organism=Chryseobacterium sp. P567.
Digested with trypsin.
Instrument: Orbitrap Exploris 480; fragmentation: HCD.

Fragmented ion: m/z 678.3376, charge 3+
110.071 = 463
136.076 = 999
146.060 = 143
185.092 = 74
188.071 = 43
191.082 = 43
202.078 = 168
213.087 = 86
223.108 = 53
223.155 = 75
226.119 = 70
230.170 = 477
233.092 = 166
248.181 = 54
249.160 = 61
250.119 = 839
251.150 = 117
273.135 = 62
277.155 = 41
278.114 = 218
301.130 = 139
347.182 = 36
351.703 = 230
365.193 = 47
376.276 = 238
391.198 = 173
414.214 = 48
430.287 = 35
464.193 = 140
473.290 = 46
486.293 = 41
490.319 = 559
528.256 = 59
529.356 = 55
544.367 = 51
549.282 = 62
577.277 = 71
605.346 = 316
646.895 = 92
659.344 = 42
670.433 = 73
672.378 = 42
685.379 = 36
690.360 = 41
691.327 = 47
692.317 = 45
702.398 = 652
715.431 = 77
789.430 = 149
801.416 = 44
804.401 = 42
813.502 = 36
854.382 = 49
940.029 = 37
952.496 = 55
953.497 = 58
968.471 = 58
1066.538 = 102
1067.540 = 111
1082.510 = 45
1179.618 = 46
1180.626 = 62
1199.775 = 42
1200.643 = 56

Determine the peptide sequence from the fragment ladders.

The precursor ion at m/z 678.3376 carries charge 3+, so its neutral mass is 2031.991 Da.

y ladder as read from the C-terminus, with water plus a proton (19.018) as the base:
y1 376.276: +357.258 = K(+229.16)
y2 490.319: +114.043 = N
y3 605.346: +115.027 = D
y4 702.398: +97.052 = P
y5 789.430: +87.032 = S
y6 952.496: +163.066 = Y
y7 1066.538: +114.042 = N
y8 1179.618: +113.080 = L/I
From the last y ion to the whole peptide (MH+): 853.38 = an unresolved gap

Series: b; read from: N-terminus; start: a proton (1.007):
b2 278.114: +277.107 = a gap (could be N + Y, in either order)
b3 391.198: +113.084 = L/I
b(n) 854.382: +463.184 = an unresolved gap

That gives <277.107>L<463.184>LNYSPDNK[TMT6plex]; these steps do not settle the rest. L stands for leucine or isoleucine, which have the same mass.

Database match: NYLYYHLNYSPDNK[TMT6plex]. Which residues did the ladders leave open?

- NY: calculated 277.106, observed 277.107
- YYH: calculated 463.186, observed 463.184
Its calculated mass is 2031.989 Da, and the precursor gives 2031.991.

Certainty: high, 99%
Peaks accounted for: 376.28 y1 | 490.32 y2 | 605.35 y3 | 702.40 y4 | 351.70 y4²⁺ | 789.43 y5 | 952.50 y6 | 1066.54 y7 | 1179.62 y8 | 278.11 b2 | 391.20 b3 | 854.38 b6 | 473.29 y2-NH3 | 685.38 y4-NH3 | 250.12 a2 | 185.09 SP internal | 213.09 PD internal | 223.16 HL-CO internal | 249.16 YL-CO internal | 251.15 HL internal | 273.14 YH-CO internal | 277.16 YL internal | 301.13 YH internal | 365.19 HLN internal | 414.21 YHL internal | 464.19 YYH internal | 528.26 YHLN internal | 577.28 LYYH internal | 110.07 imm(H) | 136.08 imm(Y) | 230.17 intact tag | 953.50 y6 13C | 1067.54 y7 13C | 1180.63 y8 13C